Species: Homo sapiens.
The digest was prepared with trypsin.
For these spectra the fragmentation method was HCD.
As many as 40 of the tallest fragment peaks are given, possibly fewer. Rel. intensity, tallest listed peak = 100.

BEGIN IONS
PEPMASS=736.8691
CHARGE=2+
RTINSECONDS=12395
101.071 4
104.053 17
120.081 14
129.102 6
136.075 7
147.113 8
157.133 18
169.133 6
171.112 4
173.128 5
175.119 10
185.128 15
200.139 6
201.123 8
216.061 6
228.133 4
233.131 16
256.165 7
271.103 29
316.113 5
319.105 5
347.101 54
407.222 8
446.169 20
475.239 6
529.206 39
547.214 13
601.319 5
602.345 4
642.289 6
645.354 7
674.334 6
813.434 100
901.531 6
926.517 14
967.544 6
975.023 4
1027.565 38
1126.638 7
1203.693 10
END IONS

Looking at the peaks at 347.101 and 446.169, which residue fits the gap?
The residue mass of valine (V) is 99.068, which matches the gap of 99.068.

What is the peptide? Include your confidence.
(carb)-GDMVTLPAGIYHR - very strong

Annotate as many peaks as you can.
immonium M	104.053
immonium Y	136.075
GI internal	171.112
VT-CO internal	173.128
y1	175.119
VT internal	201.123
b2	216.061
a3	319.105
b3	347.101
y7 2+	407.222
b4	446.169
y3	475.239
b5-H2O	529.206
b5	547.214
b6-H2O	642.289
y7	813.434
y8	926.517
y9	1027.565
y10	1126.638

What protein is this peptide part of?
Acireductone dioxygenase (ADI1, Q9BV57), residues 122 to 134.

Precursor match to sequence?
From the calculated m/z, 736.8694, an error of -0.4 ppm follows.

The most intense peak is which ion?
At m/z 813.434 the ion is y7, which denotes the last 7 residues (PAGIYHR), charge 1+.

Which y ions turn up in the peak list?
y1, y3, y7, y8, y9 and y10.